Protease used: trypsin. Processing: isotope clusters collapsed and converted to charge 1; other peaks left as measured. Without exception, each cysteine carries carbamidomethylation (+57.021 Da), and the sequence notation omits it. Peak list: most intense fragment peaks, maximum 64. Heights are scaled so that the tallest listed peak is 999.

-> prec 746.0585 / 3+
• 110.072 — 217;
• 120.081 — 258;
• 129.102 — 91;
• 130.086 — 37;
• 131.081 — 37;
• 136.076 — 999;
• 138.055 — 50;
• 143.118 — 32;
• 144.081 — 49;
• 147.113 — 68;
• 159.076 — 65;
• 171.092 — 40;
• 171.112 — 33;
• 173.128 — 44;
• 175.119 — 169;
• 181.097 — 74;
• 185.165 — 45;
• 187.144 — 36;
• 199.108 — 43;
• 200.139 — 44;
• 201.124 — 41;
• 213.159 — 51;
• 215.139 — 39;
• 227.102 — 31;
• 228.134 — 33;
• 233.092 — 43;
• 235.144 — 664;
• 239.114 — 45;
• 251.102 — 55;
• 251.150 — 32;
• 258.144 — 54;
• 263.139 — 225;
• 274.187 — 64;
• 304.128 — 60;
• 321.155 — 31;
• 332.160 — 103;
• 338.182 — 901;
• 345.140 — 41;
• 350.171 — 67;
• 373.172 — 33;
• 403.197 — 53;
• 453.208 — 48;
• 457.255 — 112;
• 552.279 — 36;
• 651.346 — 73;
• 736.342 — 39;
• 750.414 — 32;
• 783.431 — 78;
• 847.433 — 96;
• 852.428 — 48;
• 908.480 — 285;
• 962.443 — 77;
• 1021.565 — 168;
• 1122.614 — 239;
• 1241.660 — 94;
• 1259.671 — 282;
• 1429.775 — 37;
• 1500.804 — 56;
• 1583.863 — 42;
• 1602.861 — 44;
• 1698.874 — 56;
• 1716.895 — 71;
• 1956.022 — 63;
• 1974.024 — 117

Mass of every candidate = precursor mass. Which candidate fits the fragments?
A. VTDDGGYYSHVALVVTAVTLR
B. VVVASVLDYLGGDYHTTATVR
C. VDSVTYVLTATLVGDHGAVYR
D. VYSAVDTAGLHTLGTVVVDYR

The peptide is VYSAVDTAGLHTLGTVVVDYR (D). b and y ion matches: 2 for A, 2 for B, 2 for C and 16 for D.

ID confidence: high, 99%
Marked peaks: 175.119 (y1) | 338.182 (y2) | 453.208 (y3) | 552.279 (y4) | 651.346 (y5) | 750.414 (y6) | 908.480 (y8) | 1021.565 (y9) | 1122.614 (y10) | 1259.671 (y11) | 1429.775 (y13) | 1500.804 (y14) | 1716.895 (y16) | 1974.024 (y19) | 263.139 (b2) | 350.171 (b3) | 321.155 (y2-NH3) | 1241.660 (y11-H2O) | 1583.863 (y15-H2O) | 1698.874 (y16-H2O) | 1956.022 (y19-H2O) | 332.160 (b3-H2O) | 403.197 (b4-H2O) | 235.144 (a2) | 131.081 (int(SA-CO)) | 143.118 (int(AV-CO)) | 159.076 (int(SA)) | 171.112 (int(AV)) | 173.128 (int(TV-CO)) | 187.144 (int(TL-CO)) | 201.124 (int(TV)) | 215.139 (int(TL)) | 233.092 (int(YS-H2O)) | 239.114 (int(HT)) | 251.102 (int(YS)) | 251.150 (int(LH)) | 258.144 (int(SAV)) | 345.140 (int(DTAG)) | 373.172 (int(SAVD)) | 110.072 (H immonium) | 136.076 (Y immonium)